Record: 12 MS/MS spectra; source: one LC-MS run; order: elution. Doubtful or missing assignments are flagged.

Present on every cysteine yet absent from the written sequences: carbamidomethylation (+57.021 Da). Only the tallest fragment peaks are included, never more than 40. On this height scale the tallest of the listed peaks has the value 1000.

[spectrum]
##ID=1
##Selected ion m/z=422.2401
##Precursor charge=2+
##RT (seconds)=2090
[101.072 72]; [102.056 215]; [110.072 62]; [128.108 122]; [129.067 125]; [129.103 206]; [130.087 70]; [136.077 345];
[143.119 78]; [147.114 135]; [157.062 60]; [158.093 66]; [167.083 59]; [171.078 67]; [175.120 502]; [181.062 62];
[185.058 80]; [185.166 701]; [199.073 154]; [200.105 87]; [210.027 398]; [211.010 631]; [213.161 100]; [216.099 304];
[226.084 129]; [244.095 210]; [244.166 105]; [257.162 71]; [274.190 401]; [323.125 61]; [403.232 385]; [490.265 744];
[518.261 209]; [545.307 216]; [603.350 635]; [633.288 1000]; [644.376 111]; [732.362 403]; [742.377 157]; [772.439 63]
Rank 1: AGAVEQLR [favoured, 80%]
Measured neutral mass: 842.466 Da
Peak assignments:
ion	m/z
y1	175.12
y4	545.31
immonium E	102.06
b2	129.07
y5	644.38
b3	200.11
a2	101.07
y1-17	158.09
y7	772.44

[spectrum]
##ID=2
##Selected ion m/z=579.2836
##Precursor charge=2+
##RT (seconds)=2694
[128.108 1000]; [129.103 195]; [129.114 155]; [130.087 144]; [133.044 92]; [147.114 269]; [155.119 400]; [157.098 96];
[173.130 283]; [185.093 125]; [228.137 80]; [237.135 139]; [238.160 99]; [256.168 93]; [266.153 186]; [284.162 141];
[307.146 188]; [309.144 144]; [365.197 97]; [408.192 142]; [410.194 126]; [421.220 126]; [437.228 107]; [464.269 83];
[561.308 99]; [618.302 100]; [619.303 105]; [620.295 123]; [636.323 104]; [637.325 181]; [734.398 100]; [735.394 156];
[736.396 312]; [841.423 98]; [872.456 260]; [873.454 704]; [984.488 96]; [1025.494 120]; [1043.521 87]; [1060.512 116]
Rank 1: unidentified
Measured neutral mass: 1156.553 Da

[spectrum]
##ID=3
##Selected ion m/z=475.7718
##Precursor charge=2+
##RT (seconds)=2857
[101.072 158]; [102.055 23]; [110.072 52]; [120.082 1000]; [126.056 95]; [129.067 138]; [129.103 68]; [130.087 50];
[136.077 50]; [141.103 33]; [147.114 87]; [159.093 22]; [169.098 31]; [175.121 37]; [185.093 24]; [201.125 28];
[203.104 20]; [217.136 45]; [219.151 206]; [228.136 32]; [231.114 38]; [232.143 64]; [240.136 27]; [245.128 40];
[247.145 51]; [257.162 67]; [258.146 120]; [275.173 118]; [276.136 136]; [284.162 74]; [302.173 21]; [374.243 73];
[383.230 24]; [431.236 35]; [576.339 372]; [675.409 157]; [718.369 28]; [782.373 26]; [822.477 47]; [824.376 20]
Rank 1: GAFVTTVQK [probable, 90%]
Mass error: +6.1 ppm
Matched intensity: 82%
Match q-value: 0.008
Measured neutral mass: 949.529 Da
Peak assignments:
ion	m/z
immonium F	120.08
y5	576.34
int(FV-28)	219.15
a2	101.07
y6	675.41
b2	129.07
b3	276.14
y2-17	258.15
y2	275.17
y1	147.11
int(VTT-18)	284.16
y3	374.24
y1-18	129.10
y2-18	257.16
int(FV)	247.15
y1-17	130.09
y7	822.48
int(VQ)	228.14
int(VT)	201.13
int(TT-18)	185.09
int(VTT)	302.17
int(TT)	203.10

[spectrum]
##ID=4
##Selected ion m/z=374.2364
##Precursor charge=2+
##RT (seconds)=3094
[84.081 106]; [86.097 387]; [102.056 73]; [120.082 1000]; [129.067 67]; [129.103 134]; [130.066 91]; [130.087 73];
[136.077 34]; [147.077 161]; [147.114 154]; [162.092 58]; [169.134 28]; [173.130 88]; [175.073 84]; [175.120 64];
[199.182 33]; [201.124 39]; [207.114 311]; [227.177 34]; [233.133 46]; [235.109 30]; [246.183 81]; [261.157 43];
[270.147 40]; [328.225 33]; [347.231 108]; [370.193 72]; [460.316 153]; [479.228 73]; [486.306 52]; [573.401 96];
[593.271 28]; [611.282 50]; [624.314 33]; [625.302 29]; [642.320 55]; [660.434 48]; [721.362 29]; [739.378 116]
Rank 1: SSILTVK [probable, 95%]
Mass error: +5.9 ppm
Matched intensity: 39%
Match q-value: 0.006
Measured neutral mass: 746.458 Da
Peak assignments:
ion	m/z
immonium L/I	86.10
a2	147.08
y1	147.11
y4	460.32
y1-18	129.10
y3	347.23
immonium K-17	84.08
y5	573.40
b2	175.07
y2	246.18
y1-17	130.09
y6	660.43
b3-18	270.15
int(ILT)	328.23

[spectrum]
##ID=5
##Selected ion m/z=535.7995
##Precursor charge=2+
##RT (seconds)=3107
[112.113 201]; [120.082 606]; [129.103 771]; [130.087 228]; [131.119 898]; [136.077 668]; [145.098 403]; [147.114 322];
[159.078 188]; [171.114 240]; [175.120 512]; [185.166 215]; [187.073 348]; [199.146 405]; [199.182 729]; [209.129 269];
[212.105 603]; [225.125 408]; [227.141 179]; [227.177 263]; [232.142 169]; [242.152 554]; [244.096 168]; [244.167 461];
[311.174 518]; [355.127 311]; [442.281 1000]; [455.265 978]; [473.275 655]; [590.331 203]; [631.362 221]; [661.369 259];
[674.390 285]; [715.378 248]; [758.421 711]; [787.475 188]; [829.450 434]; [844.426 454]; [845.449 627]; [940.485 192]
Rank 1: LLESADPAVR [favoured, 80%]
Measured neutral mass: 1069.584 Da
Peak assignments:
ion	m/z
y4	442.28
a2	199.18
y1	175.12
y8	844.43
b2	227.18
y7	715.38
y9-17	940.49

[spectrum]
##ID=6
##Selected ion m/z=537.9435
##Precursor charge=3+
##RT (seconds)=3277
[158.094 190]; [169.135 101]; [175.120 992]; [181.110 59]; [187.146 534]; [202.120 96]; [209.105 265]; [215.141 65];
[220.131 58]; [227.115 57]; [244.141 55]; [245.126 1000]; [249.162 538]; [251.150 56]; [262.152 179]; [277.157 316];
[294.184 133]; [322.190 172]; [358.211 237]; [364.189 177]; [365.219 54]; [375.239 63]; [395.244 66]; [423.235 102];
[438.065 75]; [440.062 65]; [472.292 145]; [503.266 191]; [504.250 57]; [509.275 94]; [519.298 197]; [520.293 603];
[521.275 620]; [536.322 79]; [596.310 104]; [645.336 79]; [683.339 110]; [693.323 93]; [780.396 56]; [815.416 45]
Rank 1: unidentified
Measured neutral mass: 1610.809 Da

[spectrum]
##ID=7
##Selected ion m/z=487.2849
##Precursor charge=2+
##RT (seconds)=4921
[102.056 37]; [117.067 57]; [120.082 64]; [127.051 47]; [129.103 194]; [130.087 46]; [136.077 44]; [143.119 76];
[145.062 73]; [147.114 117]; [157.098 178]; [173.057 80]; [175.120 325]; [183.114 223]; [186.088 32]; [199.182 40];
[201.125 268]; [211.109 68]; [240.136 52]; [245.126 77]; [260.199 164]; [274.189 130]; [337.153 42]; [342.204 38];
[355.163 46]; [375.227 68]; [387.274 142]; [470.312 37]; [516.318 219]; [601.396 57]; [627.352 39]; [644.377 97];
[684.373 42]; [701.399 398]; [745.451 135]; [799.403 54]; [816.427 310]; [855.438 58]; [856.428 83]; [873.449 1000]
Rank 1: EVGSILDIK [probable, 95%]
Mass error: +6.2 ppm
Matched intensity: 23%
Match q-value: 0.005
Measured neutral mass: 972.555 Da
Peak assignments:
ion	m/z
a2	201.13
y1-18	129.10
y2	260.20
y7	745.45
y1	147.11
b2-18	211.11
y3	375.23
y5	601.40
b4-18	355.16
y1-17	130.09
a1	102.06

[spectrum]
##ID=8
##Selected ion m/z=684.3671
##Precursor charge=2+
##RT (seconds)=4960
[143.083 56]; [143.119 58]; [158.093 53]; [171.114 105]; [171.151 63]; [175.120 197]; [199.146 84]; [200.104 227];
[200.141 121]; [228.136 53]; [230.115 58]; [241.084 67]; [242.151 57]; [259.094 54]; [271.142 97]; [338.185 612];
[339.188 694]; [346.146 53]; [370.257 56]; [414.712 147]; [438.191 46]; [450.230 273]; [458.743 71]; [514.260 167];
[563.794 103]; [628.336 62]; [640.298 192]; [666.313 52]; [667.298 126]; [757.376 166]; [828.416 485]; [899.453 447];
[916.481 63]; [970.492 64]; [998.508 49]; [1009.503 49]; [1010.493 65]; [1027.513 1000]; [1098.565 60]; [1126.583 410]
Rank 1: unassigned
Measured neutral mass: 1366.720 Da

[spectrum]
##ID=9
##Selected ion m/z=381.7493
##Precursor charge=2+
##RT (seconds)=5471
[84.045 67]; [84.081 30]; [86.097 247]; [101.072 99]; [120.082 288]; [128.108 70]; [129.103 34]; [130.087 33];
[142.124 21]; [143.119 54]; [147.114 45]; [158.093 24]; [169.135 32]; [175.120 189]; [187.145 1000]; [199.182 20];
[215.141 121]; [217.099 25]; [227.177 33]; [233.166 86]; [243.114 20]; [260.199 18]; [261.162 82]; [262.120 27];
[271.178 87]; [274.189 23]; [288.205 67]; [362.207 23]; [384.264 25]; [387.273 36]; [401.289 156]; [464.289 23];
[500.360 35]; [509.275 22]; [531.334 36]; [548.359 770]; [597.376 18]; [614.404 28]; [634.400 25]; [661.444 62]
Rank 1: unassigned
Measured neutral mass: 761.484 Da

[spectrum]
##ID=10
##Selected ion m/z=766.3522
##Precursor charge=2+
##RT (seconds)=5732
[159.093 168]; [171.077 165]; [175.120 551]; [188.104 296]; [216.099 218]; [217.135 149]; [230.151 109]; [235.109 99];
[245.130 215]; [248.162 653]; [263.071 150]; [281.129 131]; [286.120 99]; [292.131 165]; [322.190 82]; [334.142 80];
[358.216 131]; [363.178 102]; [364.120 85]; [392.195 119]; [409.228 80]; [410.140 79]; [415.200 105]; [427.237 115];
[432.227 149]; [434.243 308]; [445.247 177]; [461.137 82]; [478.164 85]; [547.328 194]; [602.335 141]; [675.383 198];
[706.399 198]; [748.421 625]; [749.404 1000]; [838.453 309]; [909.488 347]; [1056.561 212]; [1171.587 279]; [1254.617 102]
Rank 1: unassigned
Measured neutral mass: 1530.690 Da

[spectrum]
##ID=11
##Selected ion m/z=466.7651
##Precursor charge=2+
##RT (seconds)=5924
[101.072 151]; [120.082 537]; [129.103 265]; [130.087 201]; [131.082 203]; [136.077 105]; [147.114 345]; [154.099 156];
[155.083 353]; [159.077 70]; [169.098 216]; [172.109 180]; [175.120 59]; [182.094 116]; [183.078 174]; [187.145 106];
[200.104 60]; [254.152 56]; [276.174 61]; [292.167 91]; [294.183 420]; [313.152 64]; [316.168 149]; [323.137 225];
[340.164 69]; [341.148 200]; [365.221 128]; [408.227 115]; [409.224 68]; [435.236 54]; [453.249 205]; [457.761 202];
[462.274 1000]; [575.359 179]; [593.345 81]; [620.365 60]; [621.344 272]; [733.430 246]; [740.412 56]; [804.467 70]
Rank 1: GAARPPHAR [uncertain, 55%]
Measured neutral mass: 931.516 Da
Peak assignments:
ion	m/z
y6	733.43
precursor-18^2	457.76
a3	172.11
a2	101.07
b3-18	182.09
y7	804.47
b3	200.10
y1	175.12
b8-18	740.41

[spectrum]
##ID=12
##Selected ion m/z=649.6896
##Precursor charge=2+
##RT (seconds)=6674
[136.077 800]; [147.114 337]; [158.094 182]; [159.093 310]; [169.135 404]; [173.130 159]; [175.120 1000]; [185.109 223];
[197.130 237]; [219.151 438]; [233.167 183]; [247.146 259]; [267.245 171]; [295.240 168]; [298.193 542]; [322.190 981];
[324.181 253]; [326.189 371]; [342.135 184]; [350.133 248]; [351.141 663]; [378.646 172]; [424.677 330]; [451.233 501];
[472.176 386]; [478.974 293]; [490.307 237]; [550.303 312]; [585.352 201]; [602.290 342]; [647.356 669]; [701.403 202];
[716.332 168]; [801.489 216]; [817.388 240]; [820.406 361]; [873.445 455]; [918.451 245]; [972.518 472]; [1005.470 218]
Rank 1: not identified
Measured neutral mass: 1297.365 Da

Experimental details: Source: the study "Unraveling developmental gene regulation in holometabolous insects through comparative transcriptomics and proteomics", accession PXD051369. Sample from Bombyx mori. Recorded for this sample: material: whole animal; time: egg, freshly laid (white); stage: egg. The protein sample was treated with trypsin for digestion. Instrument = Orbitrap Exploris 480; fragmentation = HCD.